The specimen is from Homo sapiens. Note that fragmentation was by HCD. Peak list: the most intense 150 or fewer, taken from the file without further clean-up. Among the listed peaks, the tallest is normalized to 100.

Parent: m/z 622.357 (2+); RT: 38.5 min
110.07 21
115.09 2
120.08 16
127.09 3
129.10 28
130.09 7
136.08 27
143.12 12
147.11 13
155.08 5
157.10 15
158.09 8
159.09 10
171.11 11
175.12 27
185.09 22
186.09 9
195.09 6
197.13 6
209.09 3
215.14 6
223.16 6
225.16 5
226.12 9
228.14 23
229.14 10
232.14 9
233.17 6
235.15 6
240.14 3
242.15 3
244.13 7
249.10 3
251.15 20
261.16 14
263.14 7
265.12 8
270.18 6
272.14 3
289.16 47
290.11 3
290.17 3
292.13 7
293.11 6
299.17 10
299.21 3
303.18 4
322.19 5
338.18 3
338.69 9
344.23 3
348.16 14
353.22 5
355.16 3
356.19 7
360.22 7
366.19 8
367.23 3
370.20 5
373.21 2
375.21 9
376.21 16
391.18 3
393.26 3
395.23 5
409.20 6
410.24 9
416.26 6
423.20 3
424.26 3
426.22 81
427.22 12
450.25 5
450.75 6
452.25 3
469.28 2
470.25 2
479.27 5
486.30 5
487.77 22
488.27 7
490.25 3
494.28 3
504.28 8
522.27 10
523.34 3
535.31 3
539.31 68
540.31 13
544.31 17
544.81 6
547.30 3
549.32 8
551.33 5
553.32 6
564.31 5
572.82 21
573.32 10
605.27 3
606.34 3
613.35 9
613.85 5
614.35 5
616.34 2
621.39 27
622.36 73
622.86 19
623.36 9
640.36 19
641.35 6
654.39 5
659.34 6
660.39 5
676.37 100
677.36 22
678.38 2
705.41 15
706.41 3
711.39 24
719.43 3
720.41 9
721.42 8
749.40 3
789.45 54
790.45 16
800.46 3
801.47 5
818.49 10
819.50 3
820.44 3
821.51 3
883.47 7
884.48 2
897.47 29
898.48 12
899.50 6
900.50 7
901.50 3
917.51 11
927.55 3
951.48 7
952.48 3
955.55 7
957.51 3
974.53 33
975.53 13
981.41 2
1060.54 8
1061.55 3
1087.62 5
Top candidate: VGLGQLHLHGGR
Reliability: 99%
Close rivals: none
Modifications: none
Chemical formula: C54H90N20O14
Calculated monoisotopic mass: 1242.6945 Da
Explained intensity: 60%
Protein: Protein sel-1 homolog 1 (SEL1L, Q9UBV2)
Residues: 377-388
Species: Homo sapiens
Neutral mass: 1242.699 Da
Order taken from the database: none
Assignments:
* 110.07 = immonium H
* 129.10 = a2
* 143.12 = int. GL-CO
* 157.10 = b2
* 158.09 = y1-NH3
* 171.11 = int. GL
* 175.12 = y1
* 186.09 = int. GQ
* 195.09 = int. HG
* 223.16 = int. LH-CO
* 228.14 = int. GLG
* 232.14 = y2
* 242.15 = int. QL
* 251.15 = int. LH
* 270.18 = b3
* 272.14 = y3-NH3
* 289.16 = y3
* 290.17 = y3+i
* 299.17 = int. LGQ
* 338.69 = y6^2
* 356.19 = int. GLGQ
* 395.23 = y7^2
* 426.22 = y4
* 427.22 = y4+i
* 450.75 = y8-NH3^2
* 469.28 = b9-H2O^2
* 487.77 = y9^2
* 488.27 = y9^2+i
* 539.31 = y5
* 540.31 = y5+i
* 544.31 = y10^2
* 544.81 = y10^2+i
* 551.33 = b6-NH3
* 564.31 = y11-NH3^2
* 572.82 = y11^2
* 573.32 = y11^2+i
* 613.35 = p-H2O^2
* 613.85 = p-H2O^2+i
* 614.35 = p-H2O^2+2i
* 622.36 = p^2
* 622.86 = p^2+i
* 659.34 = y6-NH3
* 676.37 = y6
* 677.36 = y6+i
* 705.41 = b7
* 706.41 = b7+i
* 789.45 = y7
* 790.45 = y7+i
* 801.47 = b8-NH3
* 818.49 = b8
* 819.50 = b8+i
* 917.51 = y8
* 927.55 = a9
* 955.55 = b9
* 957.51 = y9-NH3
* 974.53 = y9
* 1087.62 = y10